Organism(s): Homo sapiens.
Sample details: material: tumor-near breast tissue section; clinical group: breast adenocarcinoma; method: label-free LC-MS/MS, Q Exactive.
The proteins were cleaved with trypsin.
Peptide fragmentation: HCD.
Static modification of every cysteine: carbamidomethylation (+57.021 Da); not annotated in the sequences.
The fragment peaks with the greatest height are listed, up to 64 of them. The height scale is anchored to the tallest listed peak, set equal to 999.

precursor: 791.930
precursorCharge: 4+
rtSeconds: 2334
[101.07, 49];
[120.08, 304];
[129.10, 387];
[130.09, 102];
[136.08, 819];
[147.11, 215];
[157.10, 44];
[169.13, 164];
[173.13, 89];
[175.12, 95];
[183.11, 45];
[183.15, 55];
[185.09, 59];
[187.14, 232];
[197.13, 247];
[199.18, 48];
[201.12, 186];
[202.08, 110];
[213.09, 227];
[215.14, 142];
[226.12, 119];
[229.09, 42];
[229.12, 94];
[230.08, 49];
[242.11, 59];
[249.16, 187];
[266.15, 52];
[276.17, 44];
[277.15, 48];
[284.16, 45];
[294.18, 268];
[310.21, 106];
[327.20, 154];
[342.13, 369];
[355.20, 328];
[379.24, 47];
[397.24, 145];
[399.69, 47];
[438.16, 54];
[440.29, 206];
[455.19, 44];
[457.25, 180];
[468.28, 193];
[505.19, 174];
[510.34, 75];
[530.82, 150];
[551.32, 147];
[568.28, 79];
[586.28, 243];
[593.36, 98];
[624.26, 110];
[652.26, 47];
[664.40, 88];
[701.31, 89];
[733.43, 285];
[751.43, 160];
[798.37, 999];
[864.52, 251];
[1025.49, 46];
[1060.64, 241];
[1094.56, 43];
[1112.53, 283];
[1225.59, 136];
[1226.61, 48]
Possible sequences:
1. LPSGLPVSLLTLYLDNNKISNIPDEYFK with an M+1 precursor, probability 0.85
2. none of these, probability 0.15
Modified residues: none | Share of listed intensity explained: 87% | Bonds covered: 14 of 27 | Protein: Lumican (LUM, P51884) | Organism: Homo sapiens | Precursor neutral mass: 3163.691 Da (M+1 peak) | Stretches of unproven order: L1-G4, P6-V7, L10-K18, N21-I22
Fragment annotation:
120.08  F immonium
129.10  y1-H2O
130.09  y1-NH3
136.08  Y immonium
147.11  y1
157.10  int PS-CO
169.13  int PV-CO
173.13  int SL-CO
183.11  int SL-H2O
183.15  a2
185.09  int PS
187.14  int LT-CO
197.13  int PV
201.12  int SL
202.08  int SN
213.09  int PD
215.14  int LT
229.09  int NN
229.12  int LD
230.08  int DN
242.11  int PSG
266.15  int PVS-H2O
276.17  y2-H2O
277.15  y2-NH3
284.16  int PVS
294.18  y2
310.21  int LPV
327.20  a4
342.13  int PDE
355.20  b4
397.24  int LPVS
399.69  y6 2+
440.29  a5
457.25  y3
468.28  b5
551.32  int PSGLPV
568.28  y4-H2O
586.28  y4
652.26  int PDEYF
664.40  b7
701.31  y5
733.43  b8-H2O
751.43  b8
798.37  y6
864.52  b9
1025.49  y8
1060.64  b11-H2O
1112.53  y9
1225.59  y10